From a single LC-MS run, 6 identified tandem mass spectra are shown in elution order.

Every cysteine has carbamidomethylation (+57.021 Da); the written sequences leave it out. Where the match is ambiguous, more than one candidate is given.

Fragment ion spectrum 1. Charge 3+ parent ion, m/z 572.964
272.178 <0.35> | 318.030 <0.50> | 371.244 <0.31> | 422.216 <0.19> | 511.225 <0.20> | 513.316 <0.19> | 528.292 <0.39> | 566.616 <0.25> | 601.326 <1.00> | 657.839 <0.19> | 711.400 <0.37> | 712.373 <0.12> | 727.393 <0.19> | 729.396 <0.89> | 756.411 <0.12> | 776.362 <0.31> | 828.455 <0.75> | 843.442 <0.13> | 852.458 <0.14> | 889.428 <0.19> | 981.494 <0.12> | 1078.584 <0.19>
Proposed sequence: GSTQHQHLVQTEVPR
Confidence: 90%
Fragment annotation:
272.178 <0.35> = ? | 318.030 <0.50> = ? | 371.244 <0.31> = y3 | 422.216 <0.19> = ? | 511.225 <0.20> = b5 | 513.316 <0.19> = ? | 528.292 <0.39> = ? | 566.616 <0.25> = ? | 601.326 <1.00> = y5 | 657.839 <0.19> = ? | 711.400 <0.37> = ? | 712.373 <0.12> = y6-NH3 | 727.393 <0.19> = y12-H2O²⁺ | 729.396 <0.89> = y6 | 756.411 <0.12> = ? | 776.362 <0.31> = ? | 828.455 <0.75> = y7 | 843.442 <0.13> = ? | 852.458 <0.14> = ? | 889.428 <0.19> = b8 | 981.494 <0.12> = ? | 1078.584 <0.19> = y9

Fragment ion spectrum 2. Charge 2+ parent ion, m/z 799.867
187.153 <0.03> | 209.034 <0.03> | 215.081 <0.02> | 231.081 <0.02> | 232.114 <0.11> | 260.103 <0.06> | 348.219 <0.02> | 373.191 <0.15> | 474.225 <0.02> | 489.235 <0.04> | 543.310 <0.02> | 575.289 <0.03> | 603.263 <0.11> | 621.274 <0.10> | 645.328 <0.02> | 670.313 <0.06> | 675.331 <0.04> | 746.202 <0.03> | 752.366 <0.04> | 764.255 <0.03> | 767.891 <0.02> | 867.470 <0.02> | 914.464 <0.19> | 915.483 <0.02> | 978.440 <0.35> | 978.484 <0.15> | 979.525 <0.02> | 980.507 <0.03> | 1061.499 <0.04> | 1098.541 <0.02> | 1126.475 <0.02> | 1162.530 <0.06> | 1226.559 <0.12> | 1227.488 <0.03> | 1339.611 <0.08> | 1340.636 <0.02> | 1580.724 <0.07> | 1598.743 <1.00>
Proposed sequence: CVLTM[Oxidation]PETM[Oxidation]SLER
Confidence: 90%
Fragment annotation:
187.153 <0.03> = ? | 209.034 <0.03> = ? | 215.081 <0.02> = ? | 231.081 <0.02> = ? | 232.114 <0.11> = a2 | 260.103 <0.06> = b2 | 348.219 <0.02> = ? | 373.191 <0.15> = b3 | 474.225 <0.02> = ? | 489.235 <0.04> = ? | 543.310 <0.02> = ? | 575.289 <0.03> = ? | 603.263 <0.11> = b5-H2O | 621.274 <0.10> = b5 | 645.328 <0.02> = ? | 670.313 <0.06> = y11²⁺ | 675.331 <0.04> = ? | 746.202 <0.03> = ? | 752.366 <0.04> = y6 | 764.255 <0.03> = ? | 767.891 <0.02> = ? | 867.470 <0.02> = ? | 914.464 <0.19> = ? | 915.483 <0.02> = ? | 978.440 <0.35> = y8 | 978.484 <0.15> = ? | 979.525 <0.02> = ? | 980.507 <0.03> = ? | 1061.499 <0.04> = y9-CH4SO | 1098.541 <0.02> = ? | 1126.475 <0.02> = ? | 1162.530 <0.06> = ? | 1226.559 <0.12> = y10 | 1227.488 <0.03> = ? | 1339.611 <0.08> = y11 | 1340.636 <0.02> = ? | 1580.724 <0.07> = ? | 1598.743 <1.00> = ?

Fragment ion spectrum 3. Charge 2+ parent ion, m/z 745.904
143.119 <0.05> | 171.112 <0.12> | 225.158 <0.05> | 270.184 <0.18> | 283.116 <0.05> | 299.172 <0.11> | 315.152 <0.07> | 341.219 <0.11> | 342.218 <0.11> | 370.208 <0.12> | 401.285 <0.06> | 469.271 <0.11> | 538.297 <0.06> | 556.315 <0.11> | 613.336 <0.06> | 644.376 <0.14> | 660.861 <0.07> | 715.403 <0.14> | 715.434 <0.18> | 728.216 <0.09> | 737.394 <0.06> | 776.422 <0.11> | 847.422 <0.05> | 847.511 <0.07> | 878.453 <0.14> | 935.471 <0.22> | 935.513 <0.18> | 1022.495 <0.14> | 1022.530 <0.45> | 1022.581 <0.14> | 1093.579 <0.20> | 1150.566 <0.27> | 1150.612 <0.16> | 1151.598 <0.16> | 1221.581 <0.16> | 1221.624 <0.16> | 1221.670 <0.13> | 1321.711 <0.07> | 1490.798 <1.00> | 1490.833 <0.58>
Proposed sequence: VAVAGASGYAGGEILR
Confidence: 99%
Fragment annotation:
143.119 <0.05> = a2 | 171.112 <0.12> = b2 | 225.158 <0.05> = ? | 270.184 <0.18> = b3 | 283.116 <0.05> = ? | 299.172 <0.11> = internal AVAG | 315.152 <0.07> = ? | 341.219 <0.11> = b4 | 342.218 <0.11> = ? | 370.208 <0.12> = ? | 401.285 <0.06> = y3 | 469.271 <0.11> = b6 | 538.297 <0.06> = b7-H2O | 556.315 <0.11> = b7 | 613.336 <0.06> = b8 | 644.376 <0.14> = y6 | 660.861 <0.07> = y14²⁺ | 715.403 <0.14> = y7 | 715.434 <0.18> = ? | 728.216 <0.09> = ? | 737.394 <0.06> = precursor-NH3²⁺ | 776.422 <0.11> = ? | 847.422 <0.05> = b10 | 847.511 <0.07> = ? | 878.453 <0.14> = ? | 935.471 <0.22> = ? | 935.513 <0.18> = y9 | 1022.495 <0.14> = ? | 1022.530 <0.45> = y10 | 1022.581 <0.14> = ? | 1093.579 <0.20> = y11 | 1150.566 <0.27> = y12 | 1150.612 <0.16> = ? | 1151.598 <0.16> = ? | 1221.581 <0.16> = ? | 1221.624 <0.16> = y13 | 1221.670 <0.13> = ? | 1321.711 <0.07> = ? | 1490.798 <1.00> = precursor | 1490.833 <0.58> = ?

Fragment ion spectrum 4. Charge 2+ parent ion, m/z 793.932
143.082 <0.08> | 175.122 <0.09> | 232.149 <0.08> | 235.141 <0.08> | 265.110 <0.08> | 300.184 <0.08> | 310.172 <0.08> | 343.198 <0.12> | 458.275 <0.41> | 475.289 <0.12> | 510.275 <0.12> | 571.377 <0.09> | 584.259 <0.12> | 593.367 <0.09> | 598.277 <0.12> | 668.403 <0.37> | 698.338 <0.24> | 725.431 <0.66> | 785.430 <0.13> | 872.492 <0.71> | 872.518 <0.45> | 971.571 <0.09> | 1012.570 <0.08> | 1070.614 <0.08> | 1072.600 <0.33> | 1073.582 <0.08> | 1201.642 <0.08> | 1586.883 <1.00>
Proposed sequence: LASNETVFGPLPSVR
Confidence: 99%
Fragment annotation:
143.082 <0.08> = ? | 175.122 <0.09> = y1 | 232.149 <0.08> = ? | 235.141 <0.08> = ? | 265.110 <0.08> = ? | 300.184 <0.08> = ? | 310.172 <0.08> = ? | 343.198 <0.12> = ? | 458.275 <0.41> = y4 | 475.289 <0.12> = ? | 510.275 <0.12> = ? | 571.377 <0.09> = ? | 584.259 <0.12> = ? | 593.367 <0.09> = ? | 598.277 <0.12> = b6-H2O | 668.403 <0.37> = y6 | 698.338 <0.24> = b7-NH3 | 725.431 <0.66> = y7 | 785.430 <0.13> = precursor-NH3²⁺ | 872.492 <0.71> = y8 | 872.518 <0.45> = ? | 971.571 <0.09> = y9 | 1012.570 <0.08> = ? | 1070.614 <0.08> = ? | 1072.600 <0.33> = y10 | 1073.582 <0.08> = ? | 1201.642 <0.08> = y11 | 1586.883 <1.00> = ?

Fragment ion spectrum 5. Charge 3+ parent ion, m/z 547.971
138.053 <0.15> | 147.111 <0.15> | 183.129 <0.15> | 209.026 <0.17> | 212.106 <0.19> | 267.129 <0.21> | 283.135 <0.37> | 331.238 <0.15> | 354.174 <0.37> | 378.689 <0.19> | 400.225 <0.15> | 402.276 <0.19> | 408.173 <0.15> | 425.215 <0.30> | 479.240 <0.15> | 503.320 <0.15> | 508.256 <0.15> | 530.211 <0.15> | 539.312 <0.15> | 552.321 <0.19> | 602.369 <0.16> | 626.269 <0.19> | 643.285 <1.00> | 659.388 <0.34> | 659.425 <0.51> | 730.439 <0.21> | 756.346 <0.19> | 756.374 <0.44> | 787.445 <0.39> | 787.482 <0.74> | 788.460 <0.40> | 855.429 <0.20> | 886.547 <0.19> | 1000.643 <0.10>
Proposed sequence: AM[Oxidation]PNAAALVGAGVTALAK
Confidence: 90%
Fragment annotation:
138.053 <0.15> = ? | 147.111 <0.15> = y1 | 183.129 <0.15> = ? | 209.026 <0.17> = ? | 212.106 <0.19> = ? | 267.129 <0.21> = ? | 283.135 <0.37> = ? | 331.238 <0.15> = y3 | 354.174 <0.37> = ? | 378.689 <0.19> = ? | 400.225 <0.15> = ? | 402.276 <0.19> = y4 | 408.173 <0.15> = ? | 425.215 <0.30> = internal PNAAA | 479.240 <0.15> = ? | 503.320 <0.15> = y5 | 508.256 <0.15> = b6-CH4SO | 530.211 <0.15> = ? | 539.312 <0.15> = ? | 552.321 <0.19> = ? | 602.369 <0.16> = ? | 626.269 <0.19> = b7-NH3 | 643.285 <1.00> = b7 | 659.388 <0.34> = ? | 659.425 <0.51> = ? | 730.439 <0.21> = y8 | 756.346 <0.19> = ? | 756.374 <0.44> = b8 | 787.445 <0.39> = ? | 787.482 <0.74> = y9 | 788.460 <0.40> = ? | 855.429 <0.20> = b9 | 886.547 <0.19> = y10 | 1000.643 <0.10> = ?

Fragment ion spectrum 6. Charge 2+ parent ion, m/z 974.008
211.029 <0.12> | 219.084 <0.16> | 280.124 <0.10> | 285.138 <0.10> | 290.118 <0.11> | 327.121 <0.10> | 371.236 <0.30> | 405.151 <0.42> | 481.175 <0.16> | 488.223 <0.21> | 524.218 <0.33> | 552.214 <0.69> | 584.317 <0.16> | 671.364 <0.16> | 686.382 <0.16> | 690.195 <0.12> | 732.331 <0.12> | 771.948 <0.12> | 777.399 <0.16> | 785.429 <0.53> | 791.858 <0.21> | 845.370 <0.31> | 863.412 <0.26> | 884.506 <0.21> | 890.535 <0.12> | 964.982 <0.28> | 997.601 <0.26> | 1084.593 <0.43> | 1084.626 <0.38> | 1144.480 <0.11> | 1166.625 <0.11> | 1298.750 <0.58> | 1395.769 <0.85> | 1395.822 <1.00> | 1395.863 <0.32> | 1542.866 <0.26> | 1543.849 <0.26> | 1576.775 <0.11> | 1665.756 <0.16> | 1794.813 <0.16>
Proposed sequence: M[Oxidation]AADFPTISLVNSVNPVR
Confidence: 99%
Fragment annotation:
211.029 <0.12> = ? | 219.084 <0.16> = b2 | 280.124 <0.10> = ? | 285.138 <0.10> = ? | 290.118 <0.11> = b3 | 327.121 <0.10> = ? | 371.236 <0.30> = y3 | 405.151 <0.42> = b4 | 481.175 <0.16> = ? | 488.223 <0.21> = ? | 524.218 <0.33> = a5 | 552.214 <0.69> = b5 | 584.317 <0.16> = ? | 671.364 <0.16> = ? | 686.382 <0.16> = ? | 690.195 <0.12> = ? | 732.331 <0.12> = ? | 771.948 <0.12> = y14²⁺ | 777.399 <0.16> = ? | 785.429 <0.53> = y7 | 791.858 <0.21> = ? | 845.370 <0.31> = b8-H2O | 863.412 <0.26> = b8 | 884.506 <0.21> = y8 | 890.535 <0.12> = ? | 964.982 <0.28> = precursor-H2O²⁺ | 997.601 <0.26> = y9 | 1084.593 <0.43> = ? | 1084.626 <0.38> = y10 | 1144.480 <0.11> = ? | 1166.625 <0.11> = ? | 1298.750 <0.58> = y12 | 1395.769 <0.85> = ? | 1395.822 <1.00> = y13 | 1395.863 <0.32> = ? | 1542.866 <0.26> = y14 | 1543.849 <0.26> = ? | 1576.775 <0.11> = b15 | 1665.756 <0.16> = ? | 1794.813 <0.16> = ?

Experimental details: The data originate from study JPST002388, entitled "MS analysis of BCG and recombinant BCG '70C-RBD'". Sample details: organism: Mycobacterium bovis BCG; medium: Sauton medium; extract: SDS-PAGE gel band, in-gel trypsin digest. Proteins were digested with trypsin. For these measurements the instrument was TripleTOF 5600.